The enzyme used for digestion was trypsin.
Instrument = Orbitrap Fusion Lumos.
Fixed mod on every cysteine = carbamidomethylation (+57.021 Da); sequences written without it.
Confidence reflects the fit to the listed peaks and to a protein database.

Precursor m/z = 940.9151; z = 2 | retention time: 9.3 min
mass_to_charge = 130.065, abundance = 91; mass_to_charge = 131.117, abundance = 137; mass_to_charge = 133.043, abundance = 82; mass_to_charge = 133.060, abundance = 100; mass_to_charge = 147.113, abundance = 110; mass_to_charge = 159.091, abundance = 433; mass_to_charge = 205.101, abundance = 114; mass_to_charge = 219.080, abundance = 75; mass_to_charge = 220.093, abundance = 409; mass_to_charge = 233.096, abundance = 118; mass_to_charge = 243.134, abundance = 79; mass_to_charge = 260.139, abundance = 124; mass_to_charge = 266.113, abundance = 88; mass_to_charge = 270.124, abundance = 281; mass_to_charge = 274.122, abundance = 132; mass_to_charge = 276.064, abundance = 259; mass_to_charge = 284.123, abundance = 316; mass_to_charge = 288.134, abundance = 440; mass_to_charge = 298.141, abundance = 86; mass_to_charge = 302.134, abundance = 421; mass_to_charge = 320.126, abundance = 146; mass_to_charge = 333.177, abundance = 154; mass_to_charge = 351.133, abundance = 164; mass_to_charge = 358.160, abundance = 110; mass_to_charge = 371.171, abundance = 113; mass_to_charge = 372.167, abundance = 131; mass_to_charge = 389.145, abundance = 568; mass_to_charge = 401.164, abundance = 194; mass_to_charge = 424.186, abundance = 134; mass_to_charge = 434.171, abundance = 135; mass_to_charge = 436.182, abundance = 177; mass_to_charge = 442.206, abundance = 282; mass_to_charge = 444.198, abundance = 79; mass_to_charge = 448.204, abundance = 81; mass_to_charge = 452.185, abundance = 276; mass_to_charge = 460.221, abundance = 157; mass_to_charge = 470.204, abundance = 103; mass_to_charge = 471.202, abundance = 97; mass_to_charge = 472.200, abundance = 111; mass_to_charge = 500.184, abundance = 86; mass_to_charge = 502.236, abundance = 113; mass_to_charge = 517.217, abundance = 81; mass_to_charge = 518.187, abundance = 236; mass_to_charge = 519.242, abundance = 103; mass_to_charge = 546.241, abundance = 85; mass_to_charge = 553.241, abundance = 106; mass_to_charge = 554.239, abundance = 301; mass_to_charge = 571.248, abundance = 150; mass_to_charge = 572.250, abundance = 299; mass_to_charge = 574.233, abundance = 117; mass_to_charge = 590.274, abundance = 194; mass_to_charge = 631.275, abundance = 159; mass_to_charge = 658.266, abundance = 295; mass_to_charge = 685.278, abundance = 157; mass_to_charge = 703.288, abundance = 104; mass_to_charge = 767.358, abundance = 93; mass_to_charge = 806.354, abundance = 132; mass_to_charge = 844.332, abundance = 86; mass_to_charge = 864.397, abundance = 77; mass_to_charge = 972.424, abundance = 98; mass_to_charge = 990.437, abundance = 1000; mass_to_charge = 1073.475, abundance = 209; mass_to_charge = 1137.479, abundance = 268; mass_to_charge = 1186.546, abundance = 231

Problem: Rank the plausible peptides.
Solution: LCDLEIM(+15.99)PSSEAADGEK, probability 99%

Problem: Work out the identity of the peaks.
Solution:
  990.437 y10
  389.145 b3
  1137.479 y11
  1073.475 y11-CH4SO
  590.274 y6
  401.164 int. PSSE
  631.275 b5
  333.177 y3
  274.122 b2
  806.354 y8
  502.236 b4
  147.113 y1
  358.160 int. DLE
  519.242 y5
  972.424 y10-H2O
  133.043 imm C(cam)
  448.204 y4

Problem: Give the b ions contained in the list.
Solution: b2, b3, b4 and b5.

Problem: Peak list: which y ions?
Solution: y1, y3, y4, y5, y6, y8, y10 and y11.

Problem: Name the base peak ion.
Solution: m/z: 990.437 | Ion: y10 | Description: the last 10 residues (PSSEAADGEK), charge 1+